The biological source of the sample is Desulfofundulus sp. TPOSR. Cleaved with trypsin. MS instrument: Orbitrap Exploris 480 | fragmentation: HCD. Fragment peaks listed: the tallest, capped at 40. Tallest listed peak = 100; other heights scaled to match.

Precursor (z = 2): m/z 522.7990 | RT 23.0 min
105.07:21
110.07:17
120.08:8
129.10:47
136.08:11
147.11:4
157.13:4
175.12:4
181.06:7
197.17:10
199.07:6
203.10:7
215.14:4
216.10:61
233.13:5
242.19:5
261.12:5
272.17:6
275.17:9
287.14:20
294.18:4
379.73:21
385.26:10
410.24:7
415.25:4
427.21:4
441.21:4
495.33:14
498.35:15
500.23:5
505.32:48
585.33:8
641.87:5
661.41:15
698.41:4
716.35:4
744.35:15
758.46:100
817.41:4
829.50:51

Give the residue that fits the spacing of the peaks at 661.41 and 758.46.
Between the peaks lies a gap of 97.05, matching proline (P), for which the residue mass is 97.05.

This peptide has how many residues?
9 residues.

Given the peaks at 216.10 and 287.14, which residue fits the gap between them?
Taking the difference yields 71.04, in agreement with alanine (A), residue mass 71.04.

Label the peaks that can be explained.
136.08 -> imm Y | 175.12 -> y1 | 199.07 -> b2-NH3 | 216.10 -> b2 | 233.13 -> int PY-CO | 261.12 -> int PY | 272.17 -> y2 | 287.14 -> b3 | 379.73 -> y6 2+ | 385.26 -> y3 | 415.25 -> y7 2+ | 498.35 -> y4 | 661.41 -> y5 | 758.46 -> y6 | 829.50 -> y7

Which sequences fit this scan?
SQAPYILPR [99%]

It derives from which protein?
Acetyl-CoA acetyltransferase (SAMN02745219_02855, A0A1M6KEG7, Desulfofundulus thermosubterraneus), residues 81 to 89.

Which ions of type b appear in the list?
b2 and b3.